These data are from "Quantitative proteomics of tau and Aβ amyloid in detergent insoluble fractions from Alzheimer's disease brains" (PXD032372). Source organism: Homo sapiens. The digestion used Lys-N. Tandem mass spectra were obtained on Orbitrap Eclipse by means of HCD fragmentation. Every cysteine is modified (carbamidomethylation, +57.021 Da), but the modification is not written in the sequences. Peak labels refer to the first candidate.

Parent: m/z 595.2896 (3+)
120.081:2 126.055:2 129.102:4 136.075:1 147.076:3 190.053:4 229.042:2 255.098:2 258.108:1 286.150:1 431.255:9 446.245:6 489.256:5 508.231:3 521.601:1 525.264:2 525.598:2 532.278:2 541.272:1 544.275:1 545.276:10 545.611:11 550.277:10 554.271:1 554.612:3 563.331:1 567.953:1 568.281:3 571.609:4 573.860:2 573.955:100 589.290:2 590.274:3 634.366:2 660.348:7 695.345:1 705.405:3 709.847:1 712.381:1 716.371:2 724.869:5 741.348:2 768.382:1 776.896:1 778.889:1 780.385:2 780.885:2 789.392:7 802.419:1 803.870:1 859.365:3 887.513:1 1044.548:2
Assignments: Imm-F 120.081, y(2) 147.076, b(1) 190.053, b(2)-CH4SO 255.098, y(3)-NH3 286.150, y(8)++ 431.255, y(12)+++ 446.245, y(13)+++ 489.256, y(14)+++ 532.278, y(5) 563.331, precursor-CH4SO+++ 573.955, precursor-H2O+++ 589.290, y(6) 634.366, y(12)-NH3++ 660.348, y(7) 705.405, y(13)-NH3++ 724.869, b(12)++ 741.348, y(14)-NH3++ 789.392
Match: [Acetyl]-M[Oxidation]EEGFRDRAAFIRGA
P(correct): 99%
Next best: none close
Formula: C76H118N24O24S
Matched intensity: 64%
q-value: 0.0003
From protein: Synaptic vesicle glycoprotein 2A (SV2A, Q7L0J3)
Protein's organism: Homo sapiens